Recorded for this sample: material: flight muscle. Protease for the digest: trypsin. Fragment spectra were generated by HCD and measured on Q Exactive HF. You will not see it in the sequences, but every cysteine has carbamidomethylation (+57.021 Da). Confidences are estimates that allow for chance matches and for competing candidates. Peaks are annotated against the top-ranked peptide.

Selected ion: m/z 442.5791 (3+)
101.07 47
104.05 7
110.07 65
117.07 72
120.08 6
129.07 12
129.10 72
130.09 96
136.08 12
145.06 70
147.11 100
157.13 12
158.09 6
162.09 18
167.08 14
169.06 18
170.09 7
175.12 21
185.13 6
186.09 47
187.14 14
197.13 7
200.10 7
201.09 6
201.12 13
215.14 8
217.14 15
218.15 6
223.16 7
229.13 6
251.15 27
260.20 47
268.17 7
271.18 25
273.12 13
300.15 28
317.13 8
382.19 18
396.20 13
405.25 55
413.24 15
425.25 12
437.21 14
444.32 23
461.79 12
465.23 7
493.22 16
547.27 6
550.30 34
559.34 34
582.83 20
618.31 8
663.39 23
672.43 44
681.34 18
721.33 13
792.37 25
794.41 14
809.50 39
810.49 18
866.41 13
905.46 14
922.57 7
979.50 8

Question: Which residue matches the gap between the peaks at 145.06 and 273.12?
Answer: Measured gap 128.06 versus residue mass 128.06: a match to glutamine (Q).

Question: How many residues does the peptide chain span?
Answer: It has 12 residues.

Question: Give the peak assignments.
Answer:
| m/z | ion |
|---|---|
| 147.11 | y(1) |
| 260.20 | y(2) |
| 187.14 | y(3)(2+) |
| 444.32 | y(4) |
| 559.34 | y(5) |
| 672.43 | y(6) |
| 405.25 | y(7)(2+) |
| 922.57 | y(8) |
| 461.79 | y(8)(2+) |
| 145.06 | b(2) |
| 273.12 | b(3) |
| 129.10 | y(1)-H2O |
| 130.09 | y(1)-NH3 |
| 582.83 | y(10)-NH3(2+) |
| 117.07 | a(2) |
| 157.13 | int AL-CO |
| 158.09 | int GQ-CO |
| 185.13 | int AL |
| 186.09 | int GQ |
| 223.16 | int LH-CO |
| 251.15 | int LH |
| 300.15 | int IDA |
| 317.13 | int GQM |
| 382.19 | int MLH |
| 413.24 | int IDAL |
| 437.21 | int HIDA |
| 101.07 | imm. Q |
| 104.05 | imm. M |
| 110.07 | imm. H |

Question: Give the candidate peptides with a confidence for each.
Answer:
#1 SGQMLHIDALIK, probability 0.99

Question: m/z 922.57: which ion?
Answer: m/z 922.57, ion y(8), the last 8 residues (LHIDALIK), charge 1+.